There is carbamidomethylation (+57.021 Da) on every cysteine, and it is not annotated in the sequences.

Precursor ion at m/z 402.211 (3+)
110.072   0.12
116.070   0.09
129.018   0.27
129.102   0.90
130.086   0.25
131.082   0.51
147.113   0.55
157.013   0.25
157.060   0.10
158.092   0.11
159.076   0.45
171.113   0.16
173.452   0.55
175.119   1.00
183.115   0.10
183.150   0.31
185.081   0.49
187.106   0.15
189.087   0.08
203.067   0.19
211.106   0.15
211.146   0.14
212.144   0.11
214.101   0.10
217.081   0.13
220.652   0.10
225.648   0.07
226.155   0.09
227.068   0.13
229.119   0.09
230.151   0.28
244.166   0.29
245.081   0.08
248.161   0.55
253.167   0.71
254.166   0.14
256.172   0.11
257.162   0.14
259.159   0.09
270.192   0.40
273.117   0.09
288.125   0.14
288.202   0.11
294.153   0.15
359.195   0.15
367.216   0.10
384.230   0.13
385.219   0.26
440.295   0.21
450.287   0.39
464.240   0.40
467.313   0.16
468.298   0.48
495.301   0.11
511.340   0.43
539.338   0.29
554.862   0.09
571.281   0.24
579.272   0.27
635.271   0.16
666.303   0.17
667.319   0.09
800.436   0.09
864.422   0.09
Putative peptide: LRPTASDSETK
Confidence: 0.99
Mods: none
Elemental formula: C49H85N15O20
Calculated monoisotopic mass: 1203.6095 Da
Bond coverage: 7 of 10
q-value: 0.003
Source protein: Uncharacterized protein (HMPREF0397_1222, D5RDD7)
Protein positions: 11-21
Organism: Fusobacterium nucleatum
Observed mass: 1203.611 Da
Stretches of unproven order: L1-R2, P3-T4, S8-E9
Fragment matches:
ion	m/z
y2-NH3²⁺	116.070
y1-H2O	129.102
y1-NH3	130.086
y1	147.113
b3-H2O²⁺	175.119
b4-H2O²⁺	225.648
y2-H2O	230.151
y2	248.161
b2-NH3	253.167
b2	270.192
y3-H2O	359.195
b4-H2O	450.287
y4	464.240
b4	468.298
a5	511.340
b5	539.338
y5	579.272
y6	666.303

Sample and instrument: Sample organism: Fusobacterium nucleatum subsp. nucleatum ATCC 23726. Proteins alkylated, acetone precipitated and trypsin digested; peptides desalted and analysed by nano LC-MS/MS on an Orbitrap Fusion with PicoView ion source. Sample details: strain: ATCC 23726. The peptides result from digestion with trypsin. Instrument = Orbitrap Fusion; fragmentation = HCD.